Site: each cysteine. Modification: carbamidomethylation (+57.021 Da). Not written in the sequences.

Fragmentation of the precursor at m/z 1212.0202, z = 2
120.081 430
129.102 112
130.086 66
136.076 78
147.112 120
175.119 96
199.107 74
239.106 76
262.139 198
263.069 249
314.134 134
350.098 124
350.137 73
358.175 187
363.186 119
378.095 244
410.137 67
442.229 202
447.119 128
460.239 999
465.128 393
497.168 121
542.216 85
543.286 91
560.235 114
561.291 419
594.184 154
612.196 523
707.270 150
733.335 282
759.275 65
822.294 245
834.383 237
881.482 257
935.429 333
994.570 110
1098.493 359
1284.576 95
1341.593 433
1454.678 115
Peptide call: (pyro)-QVFSDM(ox)DFLGWYTTGDTPTDK
Reliability: firm
Modified residues: cyclisation to pyroglutamate on the N-terminus and oxidation on M6; Chemical formula: C109H151N23O38S; Precursor error: -2.2 ppm; Intensity explained: 81%; Cleavages seen: 16 of 20; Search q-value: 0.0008; Taxon: Spodoptera frugiperda; Observed mass: 2422.026 Da
Annotation:
F immonium 120.081
y1-H2O 129.102
y1-NH3 130.086
Y immonium 136.076
y1 147.112
int(TP) 199.107
y2 262.139
int(DM(ox)) 263.069
int(DTP) 314.134
int(SDM(ox)) 350.098
int(FSD) 350.137
b3 358.175
y3 363.186
int(DM(ox)D) 378.095
int(M(ox)DF) 410.137
y4-H2O 442.229
y4 460.239
int(SDM(ox)D) 465.128
int(FSDM(ox)) 497.168
b5 560.235
y5 561.291
b6 707.270
y7 733.335
b7 822.294
y8 834.383
y9 935.429
y10 1098.493
y11 1284.576
y12 1341.593
y13 1454.678

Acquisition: The study's record names Spodoptera frugiperda and Trichoplusia ni. The sample: strain: Sf21; material: cells; extract: tryptic peptides, high pH reversed-phase prefractionated; method: MaxQuant Andromeda peak list, HCD FTMS. Enzyme: trypsin. These are deconvoluted peaks, so an ion of higher charge, the precursor included, can appear at its 1+ m/z.